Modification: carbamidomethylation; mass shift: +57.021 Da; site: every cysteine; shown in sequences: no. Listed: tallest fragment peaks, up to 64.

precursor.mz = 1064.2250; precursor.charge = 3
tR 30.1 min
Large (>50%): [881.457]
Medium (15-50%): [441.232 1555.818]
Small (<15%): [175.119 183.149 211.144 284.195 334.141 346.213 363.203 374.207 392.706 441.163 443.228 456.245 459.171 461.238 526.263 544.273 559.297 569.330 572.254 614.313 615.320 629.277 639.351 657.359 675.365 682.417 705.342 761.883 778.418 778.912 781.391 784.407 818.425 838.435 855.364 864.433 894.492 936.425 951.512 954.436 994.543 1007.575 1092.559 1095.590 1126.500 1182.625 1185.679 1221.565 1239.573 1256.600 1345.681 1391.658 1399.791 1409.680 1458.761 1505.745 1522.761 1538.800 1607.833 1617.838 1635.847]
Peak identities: [(175.119, "y1"), (183.149, "IP-CO internal"), (211.144, "IP internal"), (284.195, "IK[Acetyl] internal"), (374.207, "PLY internal"), (392.706, "y6²⁺"), (441.163, "b4-H2O"), (441.232, "y7²⁺"), (456.245, "GDIK[Acetyl] internal"), (459.171, "b4"), (461.238, "PLYS internal"), (559.297, "y4"), (572.254, "b5"), (629.277, "b6"), (705.342, "b13²⁺"), (761.883, "b14²⁺"), (778.418, "y13²⁺"), (784.407, "y6"), (818.425, "b15²⁺"), (855.364, "b8"), (864.433, "y7-NH3"), (881.457, "y7"), (936.425, "b9-H2O"), (954.436, "b9"), (994.543, "y8"), (1095.590, "y9"), (1182.625, "y10"), (1221.565, "b12-H2O"), (1239.573, "b12"), (1345.681, "y11"), (1391.658, "b13-H2O"), (1409.680, "b13"), (1458.761, "y12"), (1505.745, "b14-NH3"), (1522.761, "b14"), (1538.800, "y13-NH3"), (1555.818, "y13"), (1617.838, "b15-H2O"), (1635.847, "b15")]
Likeliest peptide: EVDDLGPEVGDIK[Acetyl]IIPLYSTLPPQQQQR
Estimated probability: 99%
Precursor error: -0.8 ppm
Intensity explained: 81%
Bond coverage: 18 of 27
Taxon: Homo sapiens
Precursor neutral mass: 3189.653 Da
Residues whose order the peaks leave open: E1-D4, P7-E8, G10-I12, P23-Q24

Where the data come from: The sample originates from Homo sapiens. Sample conditions: run type: fraction series; strain: Jurkat; material: cell lysate; extract: ubiquitinated peptides (COFRADIC enrichment); method: Q Exactive. The enzyme used for digestion was trypsin. Method used for fragmentation: HCD.